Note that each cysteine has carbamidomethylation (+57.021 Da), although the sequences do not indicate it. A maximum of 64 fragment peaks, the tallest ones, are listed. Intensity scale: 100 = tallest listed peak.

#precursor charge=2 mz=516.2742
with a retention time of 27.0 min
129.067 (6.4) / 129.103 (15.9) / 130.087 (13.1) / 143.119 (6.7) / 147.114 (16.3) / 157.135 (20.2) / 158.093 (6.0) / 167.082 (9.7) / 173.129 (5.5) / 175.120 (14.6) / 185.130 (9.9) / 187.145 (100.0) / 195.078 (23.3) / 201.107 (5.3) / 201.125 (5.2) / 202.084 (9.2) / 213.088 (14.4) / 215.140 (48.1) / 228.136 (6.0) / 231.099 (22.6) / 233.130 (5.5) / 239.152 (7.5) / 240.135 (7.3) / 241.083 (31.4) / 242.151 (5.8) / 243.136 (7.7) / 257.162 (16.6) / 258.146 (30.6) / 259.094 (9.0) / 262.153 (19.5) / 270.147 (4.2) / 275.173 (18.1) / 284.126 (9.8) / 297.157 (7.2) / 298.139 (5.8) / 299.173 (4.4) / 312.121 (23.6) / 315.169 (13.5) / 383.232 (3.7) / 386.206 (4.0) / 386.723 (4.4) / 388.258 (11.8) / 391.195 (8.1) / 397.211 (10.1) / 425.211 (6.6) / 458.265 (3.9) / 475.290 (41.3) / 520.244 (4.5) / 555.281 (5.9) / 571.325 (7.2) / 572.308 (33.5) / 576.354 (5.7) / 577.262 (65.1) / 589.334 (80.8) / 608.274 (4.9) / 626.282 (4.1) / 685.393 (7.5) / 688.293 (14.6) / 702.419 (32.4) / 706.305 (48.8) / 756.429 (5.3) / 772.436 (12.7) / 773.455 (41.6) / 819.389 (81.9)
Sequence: EEALNSLQK
Estimated confidence: 99%
Mods: none
Precursor mass error: +4.2 ppm
Bonds covered: 7 of 8
Protein's organism: Homo sapiens
Explained peaks: 589.334: y5, 773.455: y7, 475.290: y4, 572.308: y5-NH3, 702.419: y6, 241.083: b2-H2O, 258.146: y2-NH3, 312.121: b3-H2O, 231.099: a2, 275.173: y2, 257.162: y2-H2O, 147.114: y1, 129.103: y1-H2O, 315.169: internal LNS, 130.087: y1-NH3, 388.258: y3, 259.094: b2, 685.393: y6-NH3, 297.157: internal LNS-H2O, 571.325: y5-H2O, 756.429: y7-NH3, 299.173: internal ALN, 626.282: b6-H2O, 386.206: internal ALNS, 458.265: y4-NH3

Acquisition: Material from Homo sapiens was analysed. Note that fragmentation was by HCD.